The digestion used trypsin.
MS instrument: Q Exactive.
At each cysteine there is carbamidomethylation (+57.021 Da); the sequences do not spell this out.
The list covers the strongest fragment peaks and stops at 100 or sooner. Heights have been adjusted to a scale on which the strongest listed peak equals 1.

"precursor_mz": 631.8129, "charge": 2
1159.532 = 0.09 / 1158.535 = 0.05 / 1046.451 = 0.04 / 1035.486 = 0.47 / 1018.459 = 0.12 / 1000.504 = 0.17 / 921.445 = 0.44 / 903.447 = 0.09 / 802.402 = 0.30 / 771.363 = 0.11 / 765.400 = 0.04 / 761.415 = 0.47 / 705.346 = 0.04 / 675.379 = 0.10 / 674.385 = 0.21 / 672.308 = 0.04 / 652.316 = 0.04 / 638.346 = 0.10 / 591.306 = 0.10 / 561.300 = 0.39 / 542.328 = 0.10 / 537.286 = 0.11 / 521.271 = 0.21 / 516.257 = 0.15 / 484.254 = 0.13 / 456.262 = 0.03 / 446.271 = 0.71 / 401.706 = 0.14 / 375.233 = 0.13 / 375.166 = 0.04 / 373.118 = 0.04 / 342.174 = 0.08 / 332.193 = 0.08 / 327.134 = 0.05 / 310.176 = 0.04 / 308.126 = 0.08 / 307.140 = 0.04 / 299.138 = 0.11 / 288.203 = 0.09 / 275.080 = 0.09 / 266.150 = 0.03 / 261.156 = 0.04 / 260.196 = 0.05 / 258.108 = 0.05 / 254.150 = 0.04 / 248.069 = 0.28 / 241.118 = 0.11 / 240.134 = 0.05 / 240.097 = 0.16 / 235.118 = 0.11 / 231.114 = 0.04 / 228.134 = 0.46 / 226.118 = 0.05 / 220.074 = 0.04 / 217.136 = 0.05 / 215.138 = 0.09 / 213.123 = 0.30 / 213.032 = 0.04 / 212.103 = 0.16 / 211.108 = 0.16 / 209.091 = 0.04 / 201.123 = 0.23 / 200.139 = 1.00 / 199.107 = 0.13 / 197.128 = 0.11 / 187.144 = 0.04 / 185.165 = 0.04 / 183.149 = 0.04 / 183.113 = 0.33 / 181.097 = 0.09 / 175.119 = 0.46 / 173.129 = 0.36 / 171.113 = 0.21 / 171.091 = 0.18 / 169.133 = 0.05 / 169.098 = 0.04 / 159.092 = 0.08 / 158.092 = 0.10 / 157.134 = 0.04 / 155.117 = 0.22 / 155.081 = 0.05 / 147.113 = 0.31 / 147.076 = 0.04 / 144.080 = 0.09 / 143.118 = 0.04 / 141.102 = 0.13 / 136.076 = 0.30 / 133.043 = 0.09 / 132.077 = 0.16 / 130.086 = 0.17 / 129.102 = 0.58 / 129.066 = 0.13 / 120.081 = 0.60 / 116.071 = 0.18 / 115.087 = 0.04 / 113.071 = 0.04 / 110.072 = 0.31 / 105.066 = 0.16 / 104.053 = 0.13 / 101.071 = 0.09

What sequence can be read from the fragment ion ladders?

Taking the precursor at m/z 631.8129 with its charge of 2+, we get a neutral mass of 1261.611 Da.

y-ion ladder, read starting at the C-terminus, from H2O plus a proton (19.018):
y1 175.119: +156.101 = R
y2 288.203: +113.084 = L/I
y3 375.233: +87.030 = S
y4 446.271: +71.038 = A
y5 561.300: +115.029 = D
y6 674.385: +113.085 = L/I
y7 761.415: +87.030 = S
y8 921.445: +160.030 = C(+57.02)
y9 1035.486: +114.041 = N
The gap from the last y ion to the whole peptide (MH+) is 227.13, which corresponds to a gap consistent with A + R, or L/I + N, or Q + V

Series: b; read from: N-terminus; start: a proton (1.007):
b2 228.134: +227.127 = a gap consistent with A + R, or L/I + N, or Q + V
b3 342.174: +114.040 = N

Reading, N- to C-terminus: {227.127}NCSLDASLR (unresolved stretches are given as masses). Each L may be isoleucine.

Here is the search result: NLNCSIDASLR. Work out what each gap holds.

The gap of 227.127 is NL, calculated 227.127.
Whole peptide: calculated 1261.608 Da, measured 1261.611.

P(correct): 99%
Identified fragments:
133.04,C(cam) immonium
158.09,y(1)-NH3
175.12,y(1)
200.14,a(2)
211.11,b(2)-NH3
228.13,b(2)
288.20,y(2)
342.17,b(3)
375.23,y(3)
446.27,y(4)
561.30,y(5)
674.39,y(6)
761.42,y(7)
921.45,y(8)
1018.46,y(9)-NH3
1035.49,y(9)